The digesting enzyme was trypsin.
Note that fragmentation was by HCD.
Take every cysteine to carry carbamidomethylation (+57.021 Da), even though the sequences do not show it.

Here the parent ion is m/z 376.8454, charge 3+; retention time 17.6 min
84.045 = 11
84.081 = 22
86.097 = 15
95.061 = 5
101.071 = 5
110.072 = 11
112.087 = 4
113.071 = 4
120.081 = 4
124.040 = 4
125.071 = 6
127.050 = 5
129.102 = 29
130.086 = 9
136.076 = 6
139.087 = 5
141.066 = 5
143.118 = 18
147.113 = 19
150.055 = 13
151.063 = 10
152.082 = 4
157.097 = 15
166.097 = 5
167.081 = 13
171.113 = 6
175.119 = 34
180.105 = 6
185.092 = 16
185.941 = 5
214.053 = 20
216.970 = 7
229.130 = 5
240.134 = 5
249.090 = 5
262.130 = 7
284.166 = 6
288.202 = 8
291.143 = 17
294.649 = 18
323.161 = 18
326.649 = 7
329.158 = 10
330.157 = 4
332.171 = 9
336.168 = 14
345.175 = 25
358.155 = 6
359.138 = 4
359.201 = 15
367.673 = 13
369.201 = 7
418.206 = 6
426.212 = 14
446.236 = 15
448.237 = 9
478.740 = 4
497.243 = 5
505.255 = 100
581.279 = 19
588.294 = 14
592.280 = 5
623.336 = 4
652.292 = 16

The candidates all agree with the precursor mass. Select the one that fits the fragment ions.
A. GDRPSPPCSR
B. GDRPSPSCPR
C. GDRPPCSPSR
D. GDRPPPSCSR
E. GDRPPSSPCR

The answer is C. Count of matched b and y ions: 4 for A, 4 for B, 8 for C, 5 for D and 5 for E.

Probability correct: 0.99
Explained peaks: 112.087 (imm(R-NH3)), 175.119 (y1), 180.105 (y3²⁺), 262.130 (b5²⁺), 329.158 (b3), 359.201 (y3), 426.212 (b4), 446.236 (y4), 478.740 (y8²⁺), 505.255 (b5-H2O)